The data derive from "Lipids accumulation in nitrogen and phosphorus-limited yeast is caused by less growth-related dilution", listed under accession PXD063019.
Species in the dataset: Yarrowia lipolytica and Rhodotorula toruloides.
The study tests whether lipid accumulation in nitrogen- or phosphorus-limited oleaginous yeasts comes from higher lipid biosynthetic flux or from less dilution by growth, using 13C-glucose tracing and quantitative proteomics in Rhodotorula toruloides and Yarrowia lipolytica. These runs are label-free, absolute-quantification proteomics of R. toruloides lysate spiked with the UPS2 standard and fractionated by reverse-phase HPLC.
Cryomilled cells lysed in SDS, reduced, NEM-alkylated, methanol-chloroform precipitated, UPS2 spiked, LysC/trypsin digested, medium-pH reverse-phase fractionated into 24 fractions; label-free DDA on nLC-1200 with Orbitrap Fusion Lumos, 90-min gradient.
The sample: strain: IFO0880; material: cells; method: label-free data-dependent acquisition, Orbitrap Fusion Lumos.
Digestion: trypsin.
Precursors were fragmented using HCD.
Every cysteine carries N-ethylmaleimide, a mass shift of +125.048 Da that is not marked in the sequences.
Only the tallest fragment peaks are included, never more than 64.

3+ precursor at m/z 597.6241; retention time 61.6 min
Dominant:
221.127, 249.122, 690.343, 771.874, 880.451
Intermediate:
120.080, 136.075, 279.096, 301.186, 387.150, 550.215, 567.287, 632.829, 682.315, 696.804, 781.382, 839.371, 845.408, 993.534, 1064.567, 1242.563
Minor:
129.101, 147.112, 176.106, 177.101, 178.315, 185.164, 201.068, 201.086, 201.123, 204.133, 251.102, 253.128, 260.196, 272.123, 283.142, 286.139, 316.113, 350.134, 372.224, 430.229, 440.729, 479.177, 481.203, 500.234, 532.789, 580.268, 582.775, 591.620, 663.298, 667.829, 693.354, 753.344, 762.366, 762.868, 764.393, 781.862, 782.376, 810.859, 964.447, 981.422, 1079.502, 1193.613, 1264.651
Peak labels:
120.080  F immonium
129.101  y1-H2O
136.075  Y immonium
147.112  y1
201.086  internal AE
204.133  y2
221.127  a2
249.122  b2
251.102  internal YD-CO
272.123  internal AEA
279.096  internal YD
301.186  y3
316.113  internal DAE
350.134  internal YDA
387.150  internal DAEA
430.229  y4
440.729  y8²⁺
479.177  internal YDAE
481.203  internal VDHE
532.789  y10²⁺
567.287  y5
591.620  precursor-H2O³⁺
632.829  y12²⁺
682.315  y6
690.343  y13²⁺
762.868  y14-H2O²⁺
771.874  y14²⁺
781.382  y7
845.408  y15²⁺
880.451  y8
993.534  y9
1064.567  y10
1193.613  y11
1264.651  y12
Interpretation: TFYDAEALVVDHEPGK
Confidence: confident, 99%
Modified residues: none | Mass error: -1.0 ppm | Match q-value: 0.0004 | Observed mass: 1789.850 Da | Order taken from the database: none